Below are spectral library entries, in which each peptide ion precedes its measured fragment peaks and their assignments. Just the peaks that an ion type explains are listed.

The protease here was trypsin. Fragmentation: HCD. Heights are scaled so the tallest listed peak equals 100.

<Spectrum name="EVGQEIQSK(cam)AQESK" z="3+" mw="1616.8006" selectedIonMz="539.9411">
<mz>129.102 130.086 147.113 201.123 211.108 216.134 229.118 234.145 285.156 315.130 345.177 363.186 472.253 472.744 473.236 474.224 491.249 538.291 562.284 747.400 834.431 945.466 962.495 1075.571</mz>
<intensity>47 15 22 100 26 10 6 44 17 25 13 10 7 9 24 6 8 9 25 6 26 12 10 9</intensity>
<ion>"y1-H2O" "y1-NH3" "y1" "a2" "b2-H2O" "y2-H2O" "b2" "y2" "internal VGQ" "internal GQE" "y3-H2O" "y3" "internal QSK(cam)A" "y8-H2O²⁺" "y4-H2O" "y4-NH3" "y4" "y9²⁺" "y5" "y6" "y7" "y8-NH3" "y8" "y9"</ion>
</Spectrum>
P(correct): 90%

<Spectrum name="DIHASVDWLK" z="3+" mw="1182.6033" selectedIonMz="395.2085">
<mz>84.081 86.097 88.040 110.072 129.102 130.086 147.113 159.092 181.109 201.123 209.103 215.129 242.186 251.151 260.197 272.175 274.119 278.124 296.135 300.171 302.113 322.188 348.166 366.177 437.214 446.276 506.236 524.247 561.303</mz>
<intensity>86 78 49 100 60 44 65 55 7 35 25 5 7 8 40 17 38 11 9 6 39 5 15 49 28 14 17 16 15</intensity>
<ion>"K-NH3 immonium" "L/I immonium" "a1" "H immonium" "y1-H2O" "y1-NH3" "y1" "W immonium" "internal HA-CO" "a2" "internal HA" "y3-NH3²⁺" "y2-H2O" "internal IH" "y2" "internal WL-CO" "internal DW-CO" "internal HAS-H2O" "internal HAS" "internal WL" "internal DW" "internal IHA" "b3-H2O" "b3" "b4" "y3" "b5-H2O" "b5" "y4"</ion>
</Spectrum>
P(correct): 99%